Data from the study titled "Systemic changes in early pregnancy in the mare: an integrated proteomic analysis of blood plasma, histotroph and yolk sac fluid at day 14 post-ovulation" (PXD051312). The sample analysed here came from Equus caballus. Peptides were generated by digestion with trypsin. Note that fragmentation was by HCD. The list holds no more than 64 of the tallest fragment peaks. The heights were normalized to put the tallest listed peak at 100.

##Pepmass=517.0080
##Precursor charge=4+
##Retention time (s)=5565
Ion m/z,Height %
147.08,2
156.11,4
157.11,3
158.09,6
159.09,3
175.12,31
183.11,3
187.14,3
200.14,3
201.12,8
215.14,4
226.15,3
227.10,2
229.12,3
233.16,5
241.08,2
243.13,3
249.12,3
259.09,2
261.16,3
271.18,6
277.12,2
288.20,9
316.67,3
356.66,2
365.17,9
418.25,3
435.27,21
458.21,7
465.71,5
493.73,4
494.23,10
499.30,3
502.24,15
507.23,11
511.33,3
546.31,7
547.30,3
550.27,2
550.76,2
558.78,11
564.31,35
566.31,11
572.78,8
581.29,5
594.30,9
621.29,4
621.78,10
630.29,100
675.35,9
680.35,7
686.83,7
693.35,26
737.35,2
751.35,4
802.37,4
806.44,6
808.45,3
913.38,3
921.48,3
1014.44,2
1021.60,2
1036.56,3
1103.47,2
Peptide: RWDRDGSGTLDLEEFLR
Chance of being right: 99%
Calculated mass: 2064.0025 Da
Precursor error: +0.2 ppm
Cleavages seen: 10 of 16
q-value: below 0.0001
Precursor neutral mass: 2064.003 Da
Order taken from the database: R1-D3, R4-D5, G6-G8, T9-L10
Assignments: y1-H2O at 157.11; y1-NH3 at 158.09; imm W at 159.09; y1 at 175.12; TL-CO internal at 187.14; LD-CO internal at 201.12; TL internal at 215.14; LD internal at 229.12; FL-CO internal at 233.16; LE internal at 243.13; EF-CO internal at 249.12; FL internal at 261.16; y2-NH3 at 271.18; EF internal at 277.12; y2 at 288.20; b5-NH3^2+ at 356.66; b5^2+ at 365.17; y3-NH3 at 418.25; y3 at 435.27; b3 at 458.21; b8^2+ at 465.71; b9-H2O^2+ at 507.23; y4-H2O at 546.31; y4 at 564.31; b10^2+ at 572.78; b11-H2O^2+ at 621.29; b11-NH3^2+ at 621.78; b11^2+ at 630.29; y5-H2O at 675.35; b12^2+ at 686.83; y5 at 693.35; b13^2+ at 751.35; y6 at 806.44; b8-NH3 at 913.38; b9-NH3 at 1014.44